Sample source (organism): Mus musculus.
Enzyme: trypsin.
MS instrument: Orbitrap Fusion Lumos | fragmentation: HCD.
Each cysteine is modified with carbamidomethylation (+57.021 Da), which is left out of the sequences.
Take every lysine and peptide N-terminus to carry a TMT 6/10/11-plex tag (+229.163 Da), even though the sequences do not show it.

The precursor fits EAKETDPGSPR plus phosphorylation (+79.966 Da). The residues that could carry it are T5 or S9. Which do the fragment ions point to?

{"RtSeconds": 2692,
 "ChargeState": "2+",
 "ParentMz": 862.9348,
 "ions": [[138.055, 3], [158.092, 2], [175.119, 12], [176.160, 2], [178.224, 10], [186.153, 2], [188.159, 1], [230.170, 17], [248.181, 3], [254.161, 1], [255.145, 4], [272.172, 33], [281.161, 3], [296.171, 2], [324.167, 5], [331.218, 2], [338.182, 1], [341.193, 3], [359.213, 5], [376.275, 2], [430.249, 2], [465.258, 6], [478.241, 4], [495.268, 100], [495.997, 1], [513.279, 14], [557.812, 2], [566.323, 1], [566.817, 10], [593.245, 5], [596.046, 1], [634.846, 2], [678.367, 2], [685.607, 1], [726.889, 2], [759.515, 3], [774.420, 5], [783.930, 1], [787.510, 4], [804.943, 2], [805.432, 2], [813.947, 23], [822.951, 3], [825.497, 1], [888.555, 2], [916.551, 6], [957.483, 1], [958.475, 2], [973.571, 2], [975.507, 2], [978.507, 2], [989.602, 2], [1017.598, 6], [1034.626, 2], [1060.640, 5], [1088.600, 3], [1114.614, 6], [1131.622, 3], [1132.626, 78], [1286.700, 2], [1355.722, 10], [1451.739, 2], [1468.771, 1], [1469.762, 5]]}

Localized to S9: EAKETDPGS(+79.97)PR. S9 accounts for b6^2 at 566.817, b5 at 1017.598 and b6 at 1132.626, which T5 cannot do.

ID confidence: 0.99
Peak assignments: {"158.092": "y1-NH3", "175.119": "y1", "230.170": "whole tag", "254.161": "y2-H2O", "255.145": "y2-NH3", "272.172": "y2", "331.218": "a1", "341.193": "y3-H3PO4", "359.213": "b1", "430.249": "b2", "495.268": "y5-H3PO4", "557.812": "b6-H2O^2", "566.817": "b6^2", "593.245": "y5", "634.846": "b8-H2O^2", "678.367": "b9-H3PO4^2", "726.889": "b10-H3PO4^2", "759.515": "a3", "787.510": "b3", "813.947": "precursor-H3PO4^2", "888.555": "a4", "916.551": "b4", "989.602": "a5", "1017.598": "b5", "1114.614": "b6-H2O", "1132.626": "b6", "1286.700": "b8", "1355.722": "b9-H3PO4"}